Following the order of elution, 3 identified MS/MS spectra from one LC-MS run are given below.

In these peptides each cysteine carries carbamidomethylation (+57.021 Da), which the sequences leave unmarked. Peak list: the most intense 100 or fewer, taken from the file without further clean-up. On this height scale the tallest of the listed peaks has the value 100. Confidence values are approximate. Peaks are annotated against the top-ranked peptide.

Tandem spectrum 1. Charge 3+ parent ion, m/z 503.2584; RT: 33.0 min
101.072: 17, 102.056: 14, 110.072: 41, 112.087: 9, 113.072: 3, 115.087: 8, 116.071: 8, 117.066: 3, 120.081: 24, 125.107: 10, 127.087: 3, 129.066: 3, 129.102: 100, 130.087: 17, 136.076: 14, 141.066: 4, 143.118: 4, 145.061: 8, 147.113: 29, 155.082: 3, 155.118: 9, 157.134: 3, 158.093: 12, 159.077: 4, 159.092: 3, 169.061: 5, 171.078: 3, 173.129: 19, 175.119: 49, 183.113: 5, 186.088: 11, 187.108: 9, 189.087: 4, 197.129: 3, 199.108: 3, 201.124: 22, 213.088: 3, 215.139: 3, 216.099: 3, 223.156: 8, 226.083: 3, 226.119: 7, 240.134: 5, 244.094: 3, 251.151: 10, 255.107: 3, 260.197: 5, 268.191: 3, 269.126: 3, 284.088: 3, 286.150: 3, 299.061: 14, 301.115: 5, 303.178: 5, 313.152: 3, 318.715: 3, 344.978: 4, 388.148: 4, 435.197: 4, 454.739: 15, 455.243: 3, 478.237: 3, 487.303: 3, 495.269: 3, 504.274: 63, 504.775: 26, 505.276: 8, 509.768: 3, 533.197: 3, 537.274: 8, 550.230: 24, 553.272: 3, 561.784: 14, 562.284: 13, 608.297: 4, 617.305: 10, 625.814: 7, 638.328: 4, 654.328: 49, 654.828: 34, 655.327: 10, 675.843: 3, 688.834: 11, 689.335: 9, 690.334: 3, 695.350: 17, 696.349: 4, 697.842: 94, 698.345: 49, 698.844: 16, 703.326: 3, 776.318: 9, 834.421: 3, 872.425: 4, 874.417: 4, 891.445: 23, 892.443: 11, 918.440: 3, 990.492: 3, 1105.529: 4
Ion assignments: imm(Q) 101.072; imm(R-NH3) 112.087; SG-CO internal 117.066; imm(F) 120.081; GT-H2O internal 141.066; SG internal 145.061; y(1)-NH3 158.093; GT internal 159.077; a(2) 173.129; y(1) 175.119; b(2)-H2O 183.113; GQ internal 186.088; b(2) 201.124; SQ internal 216.099; b(3)-H2O 240.134; QD internal 244.094; y(2)-NH3 286.150; GQD internal 301.115; y(2) 303.178; SGQD internal 388.148; y(8)²⁺ 454.739; y(8)²⁺ 13C 455.243; y(9)-H2O²⁺ 495.269; y(4) 537.274; y(10)-NH3²⁺ 553.272; y(10)²⁺ 561.784; y(10)²⁺ 13C 562.284; y(11)-NH3²⁺ 617.305; y(11)²⁺ 625.814; y(5) 638.328; y(12)²⁺ 654.328; y(12)²⁺ 13C 654.828; y(12)²⁺ 13C2 655.327; y(13)-H2O²⁺ 688.834; y(13)-H2O²⁺ 13C 689.335; y(6) 695.350; y(6) 13C 696.349; y(13)²⁺ 697.842; y(13)²⁺ 13C 698.345; y(13)²⁺ 13C2 698.844; y(7)-NH3 834.421; y(8)-NH3 891.445; y(8)-NH3 13C 892.443; y(10)-NH3 1105.529
Candidates, best first:
* LSGQDVGRGTFSQR (99%)
Bond coverage: 10 of 13
Organism: Homo sapiens

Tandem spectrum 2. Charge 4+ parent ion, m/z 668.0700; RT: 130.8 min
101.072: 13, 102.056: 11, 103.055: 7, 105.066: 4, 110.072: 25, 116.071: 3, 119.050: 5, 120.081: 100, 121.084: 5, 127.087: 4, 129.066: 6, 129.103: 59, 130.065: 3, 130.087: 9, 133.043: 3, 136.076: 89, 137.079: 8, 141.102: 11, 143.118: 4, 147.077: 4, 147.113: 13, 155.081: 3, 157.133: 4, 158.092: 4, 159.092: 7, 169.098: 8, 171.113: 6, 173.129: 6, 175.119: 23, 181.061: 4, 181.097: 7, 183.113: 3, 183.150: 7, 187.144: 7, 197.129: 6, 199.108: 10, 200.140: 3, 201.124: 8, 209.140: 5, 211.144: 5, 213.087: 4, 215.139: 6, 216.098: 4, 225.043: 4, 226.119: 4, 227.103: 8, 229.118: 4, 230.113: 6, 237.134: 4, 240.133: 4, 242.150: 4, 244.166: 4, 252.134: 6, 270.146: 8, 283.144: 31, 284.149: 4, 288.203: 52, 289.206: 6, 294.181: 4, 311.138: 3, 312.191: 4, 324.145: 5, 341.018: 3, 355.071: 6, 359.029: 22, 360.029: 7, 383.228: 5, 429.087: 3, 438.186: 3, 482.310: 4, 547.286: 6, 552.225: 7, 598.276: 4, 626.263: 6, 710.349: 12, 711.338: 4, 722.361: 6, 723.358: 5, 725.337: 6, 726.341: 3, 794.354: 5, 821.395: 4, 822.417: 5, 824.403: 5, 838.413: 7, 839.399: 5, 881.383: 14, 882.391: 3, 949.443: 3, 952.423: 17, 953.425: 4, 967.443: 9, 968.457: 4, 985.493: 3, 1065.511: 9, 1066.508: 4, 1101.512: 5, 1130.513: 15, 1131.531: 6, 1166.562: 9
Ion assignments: imm(Q) 101.072; imm(E) 102.056; imm(H) 110.072; imm(F) 120.081; imm(F) 13C 121.084; imm(Y) 136.076; imm(Y) 13C 137.079; y(1)-NH3 158.092; imm(W) 159.092; y(1) 175.119; DI-CO internal 201.124; HV-CO internal 209.140; SQ internal 216.098; DI internal 229.118; HV internal 237.134; a(2) 283.144; a(2) 13C 284.149; y(2) 288.203; y(2) 13C 289.206; b(2) 311.138; WH internal 324.145; y(5) 547.286; y(6) 710.349; y(11)²⁺ 711.338; y(7)-NH3 821.395; y(7) 838.413; y(8)-H2O 949.443; y(8) 967.443; y(9) 1130.513
Candidates, best first:
* FYSSQWHVVNYKYEQYSGDIR (90%)
Bond coverage: 9 of 20
Organism: Homo sapiens

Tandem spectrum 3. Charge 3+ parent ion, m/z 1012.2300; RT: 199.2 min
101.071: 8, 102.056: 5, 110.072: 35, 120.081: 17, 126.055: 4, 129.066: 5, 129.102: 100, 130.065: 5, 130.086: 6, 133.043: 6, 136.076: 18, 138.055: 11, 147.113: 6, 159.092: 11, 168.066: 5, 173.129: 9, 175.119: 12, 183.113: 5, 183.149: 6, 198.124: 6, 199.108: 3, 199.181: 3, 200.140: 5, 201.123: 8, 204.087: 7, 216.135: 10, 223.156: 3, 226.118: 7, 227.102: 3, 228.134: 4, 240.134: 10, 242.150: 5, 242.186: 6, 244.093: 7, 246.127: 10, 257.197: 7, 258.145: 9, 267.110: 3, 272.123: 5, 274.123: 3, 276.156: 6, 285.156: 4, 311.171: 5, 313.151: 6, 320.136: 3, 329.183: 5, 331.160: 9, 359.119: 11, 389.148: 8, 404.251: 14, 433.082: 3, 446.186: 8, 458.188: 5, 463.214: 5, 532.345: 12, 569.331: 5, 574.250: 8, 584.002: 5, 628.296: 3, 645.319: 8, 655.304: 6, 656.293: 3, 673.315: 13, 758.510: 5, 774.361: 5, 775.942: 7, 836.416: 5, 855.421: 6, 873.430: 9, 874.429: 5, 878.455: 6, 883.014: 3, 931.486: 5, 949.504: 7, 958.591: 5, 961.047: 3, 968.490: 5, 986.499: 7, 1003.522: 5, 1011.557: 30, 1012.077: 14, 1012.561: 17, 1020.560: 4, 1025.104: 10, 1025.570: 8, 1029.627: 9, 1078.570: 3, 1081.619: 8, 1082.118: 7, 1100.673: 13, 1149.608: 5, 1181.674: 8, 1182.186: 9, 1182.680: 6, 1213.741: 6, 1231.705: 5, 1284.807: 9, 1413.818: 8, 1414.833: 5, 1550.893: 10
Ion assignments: imm(Q) 101.071; imm(E) 102.056; imm(H) 110.072; GA internal 129.066; y(1)-H2O 129.102; y(1)-NH3 130.086; y(1) 147.113; VT-CO internal 173.129; VT-H2O internal 183.113; b(2)-H2O 198.124; b(2)-NH3 199.108; QV-CO internal 200.140; VT internal 201.123; b(2) 216.135; QV internal 228.134; IGA internal 242.150; LK internal 242.186; DQ internal 244.093; KK internal 257.197; y(2)-H2O 258.145; HE internal 267.110; AAE internal 272.123; y(2) 276.156; GAGV internal 285.156; QVT-H2O internal 311.171; b(3)-H2O 313.151; QVT internal 329.183; b(3) 331.160; DDQ internal 359.119; y(3) 404.251; b(4) 446.186; DDQV internal 458.188; y(4) 532.345; b(5) 574.250; a(6) 645.319; b(6)-H2O 655.304; b(6)-NH3 656.293; b(6) 673.315; y(6) 758.510; b(7) 774.361; y(14)²⁺ 775.942; b(8)-H2O 855.421; b(8) 873.430; b(8) 13C 874.429; y(16)²⁺ 883.014; y(8) 958.591; y(18)²⁺ 961.047; b(9)-H2O 968.490; b(9) 986.499; b(20)²⁺ 1003.522; y(20)²⁺ 1025.104; y(9) 1029.627; y(21)²⁺ 1081.619; y(21)²⁺ 13C 1082.118; y(10) 1100.673; y(23)²⁺ 1181.674; y(23)²⁺ 13C 1182.186; y(23)²⁺ 13C2 1182.680; y(11) 1213.741; y(12) 1284.807; y(13) 1413.818; y(13) 13C 1414.833; y(14) 1550.893
Candidates, best first:
* SKDDQVTVIGAGVTLHEALAAAELLKKEK (99%)
Bond coverage: 22 of 28
Organism: Homo sapiens

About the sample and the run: Sample: Homo sapiens. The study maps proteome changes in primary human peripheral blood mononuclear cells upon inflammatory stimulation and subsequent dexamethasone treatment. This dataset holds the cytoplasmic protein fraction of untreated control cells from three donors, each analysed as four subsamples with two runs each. Sample details: material: peripheral blood mononuclear cells; treatment: untreated control; extract: cytoplasmic proteins; method: LC-MS/MS, Q Exactive. Proteins were proteolysed with trypsin. Fragmentation: HCD.